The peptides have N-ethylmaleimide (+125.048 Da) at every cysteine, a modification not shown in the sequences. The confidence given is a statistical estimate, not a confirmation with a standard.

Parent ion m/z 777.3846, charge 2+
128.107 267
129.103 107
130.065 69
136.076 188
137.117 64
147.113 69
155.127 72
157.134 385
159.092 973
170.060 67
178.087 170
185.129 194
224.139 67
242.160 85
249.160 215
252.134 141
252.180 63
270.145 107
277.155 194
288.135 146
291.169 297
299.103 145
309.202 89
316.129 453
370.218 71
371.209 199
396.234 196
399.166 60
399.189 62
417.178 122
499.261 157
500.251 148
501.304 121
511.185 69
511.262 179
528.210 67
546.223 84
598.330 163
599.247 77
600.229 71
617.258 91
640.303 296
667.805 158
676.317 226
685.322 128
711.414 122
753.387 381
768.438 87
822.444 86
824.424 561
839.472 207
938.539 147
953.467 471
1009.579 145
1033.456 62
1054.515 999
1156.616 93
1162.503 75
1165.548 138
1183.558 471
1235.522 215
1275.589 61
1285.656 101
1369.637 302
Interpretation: AIWETEALEDSGPK[Label:13C(6)15N(2)]
Probability correct: 99%
Chemical formula: C62[13C]6H104N14[15N]2O25; Calculated mass: 1552.7501 Da; Precursor mass error: +3.0 ppm; Intensity explained: 61%; Bond coverage: 12 of 13; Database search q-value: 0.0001
Assigned peaks: [(1054.52, "y10"), (159.09, "Imm-W"), (824.42, "y8"), (953.47, "y9"), (1183.56, "y11"), (316.13, "int. WE"), (157.13, "a2"), (753.39, "y7"), (1369.64, "y12"), (640.30, "y6"), (676.32, "y12-H2O^2+"), (371.21, "b3"), (396.23, "y4"), (185.13, "b2"), (511.26, "y5"), (500.25, "b4"), (288.14, "int. WE-CO"), (1165.55, "y11-H2O"), (685.32, "y12^2+"), (417.18, "int. WET"), (309.20, "y3"), (546.22, "int. WETE"), (155.13, "y1"), (137.12, "y1-H2O"), (252.18, "y2"), (399.17, "int. WET-H2O")]

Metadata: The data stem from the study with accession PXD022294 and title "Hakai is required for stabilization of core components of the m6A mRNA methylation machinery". Biological source: Drosophila melanogaster. The sample: strain: S2R+; material: cells; silac mix: Hakai knockdown (heavy) vs lacZ control knockdown (light), forward. Digestion was done with trypsin. MS instrument: Q Exactive Plus | fragmentation: HCD.